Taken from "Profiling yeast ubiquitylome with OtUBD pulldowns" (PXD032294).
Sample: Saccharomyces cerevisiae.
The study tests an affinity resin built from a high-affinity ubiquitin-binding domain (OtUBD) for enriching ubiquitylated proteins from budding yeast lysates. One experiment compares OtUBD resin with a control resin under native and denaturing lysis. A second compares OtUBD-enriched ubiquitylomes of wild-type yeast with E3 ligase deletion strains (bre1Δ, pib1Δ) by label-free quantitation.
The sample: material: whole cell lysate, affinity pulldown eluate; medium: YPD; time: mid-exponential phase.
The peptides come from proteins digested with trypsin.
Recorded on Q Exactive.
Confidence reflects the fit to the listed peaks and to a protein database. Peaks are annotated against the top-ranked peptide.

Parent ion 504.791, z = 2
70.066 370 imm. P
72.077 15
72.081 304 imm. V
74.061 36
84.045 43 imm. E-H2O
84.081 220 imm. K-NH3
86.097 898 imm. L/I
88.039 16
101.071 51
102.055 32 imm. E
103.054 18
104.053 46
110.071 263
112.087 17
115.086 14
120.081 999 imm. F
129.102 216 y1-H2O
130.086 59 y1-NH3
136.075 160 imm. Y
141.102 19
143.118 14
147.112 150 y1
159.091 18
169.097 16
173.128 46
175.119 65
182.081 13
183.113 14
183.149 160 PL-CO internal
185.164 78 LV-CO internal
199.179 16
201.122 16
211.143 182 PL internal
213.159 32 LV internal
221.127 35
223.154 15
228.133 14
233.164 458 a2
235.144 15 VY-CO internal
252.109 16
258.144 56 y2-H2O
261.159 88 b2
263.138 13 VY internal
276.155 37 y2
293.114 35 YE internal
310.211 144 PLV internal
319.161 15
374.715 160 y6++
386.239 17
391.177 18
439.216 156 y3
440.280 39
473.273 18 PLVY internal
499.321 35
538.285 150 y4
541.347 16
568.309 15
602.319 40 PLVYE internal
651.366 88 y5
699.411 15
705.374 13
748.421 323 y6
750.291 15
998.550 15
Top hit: LFPLVYEK
Confidence: almost certain, 99%
Formula: C51H77N9O12; Theoretical neutral mass: 1007.5692 Da; Explained intensity: 85%; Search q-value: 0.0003; From protein: Protein BCH1 (BCH1, Q05029); Position in protein: 244-251; Organism: Saccharomyces cerevisiae